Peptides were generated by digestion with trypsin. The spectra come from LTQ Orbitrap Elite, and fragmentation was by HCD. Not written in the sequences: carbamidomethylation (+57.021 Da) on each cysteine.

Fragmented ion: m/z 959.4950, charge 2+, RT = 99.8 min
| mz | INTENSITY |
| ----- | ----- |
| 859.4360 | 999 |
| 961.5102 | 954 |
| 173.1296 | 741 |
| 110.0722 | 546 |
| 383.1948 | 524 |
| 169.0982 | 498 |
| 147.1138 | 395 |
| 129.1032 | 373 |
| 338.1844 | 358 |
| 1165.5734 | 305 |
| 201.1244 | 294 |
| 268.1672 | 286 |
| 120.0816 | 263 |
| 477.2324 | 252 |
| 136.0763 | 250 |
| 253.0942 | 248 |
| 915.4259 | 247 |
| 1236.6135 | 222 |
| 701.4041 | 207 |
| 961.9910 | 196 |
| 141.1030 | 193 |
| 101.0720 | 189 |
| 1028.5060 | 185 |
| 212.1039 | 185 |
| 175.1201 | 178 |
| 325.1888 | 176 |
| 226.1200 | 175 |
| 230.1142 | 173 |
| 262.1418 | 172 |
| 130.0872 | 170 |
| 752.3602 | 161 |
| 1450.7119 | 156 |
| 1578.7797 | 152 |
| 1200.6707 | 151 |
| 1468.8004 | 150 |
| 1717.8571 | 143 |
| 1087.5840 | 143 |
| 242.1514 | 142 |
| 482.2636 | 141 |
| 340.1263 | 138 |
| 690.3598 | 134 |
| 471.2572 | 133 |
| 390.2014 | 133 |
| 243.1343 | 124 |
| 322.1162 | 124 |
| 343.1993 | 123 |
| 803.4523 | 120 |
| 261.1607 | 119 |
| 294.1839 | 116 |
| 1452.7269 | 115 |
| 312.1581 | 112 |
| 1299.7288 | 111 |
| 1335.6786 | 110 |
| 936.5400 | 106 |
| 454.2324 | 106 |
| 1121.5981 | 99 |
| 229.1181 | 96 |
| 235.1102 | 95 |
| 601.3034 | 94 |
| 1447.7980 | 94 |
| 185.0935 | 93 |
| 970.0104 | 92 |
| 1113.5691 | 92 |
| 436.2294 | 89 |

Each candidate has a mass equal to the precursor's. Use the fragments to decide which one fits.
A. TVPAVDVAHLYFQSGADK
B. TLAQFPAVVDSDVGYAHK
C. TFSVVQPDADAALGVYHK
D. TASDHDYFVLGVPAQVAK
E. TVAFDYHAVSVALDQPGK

The peptide is TVPAVDVAHLYFQSGADK (A).

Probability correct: 99%
Fragment matches:
  101.0720 Q immonium
  110.0722 H immonium
  120.0816 F immonium
  129.1032 y(1)-H2O+
  130.0872 y(1)-NH3+
  136.0763 Y immonium
  141.1030 int PA-CO
  147.1138 y(1)+
  169.0982 int PA
  173.1296 a(2)+
  201.1244 b(2)+
  262.1418 y(2)+
  268.1672 int VPA
  383.1948 int PAVD
  390.2014 y(4)+
  477.2324 y(5)+
  482.2636 int PAVDV
  752.3602 y(7)+
  859.4360 y(16)++
  915.4259 y(8)+
  1028.5060 y(9)+
  1165.5734 y(10)+
  1236.6135 y(11)+
  1335.6786 y(12)+
  1450.7119 y(13)+
  1717.8571 y(16)+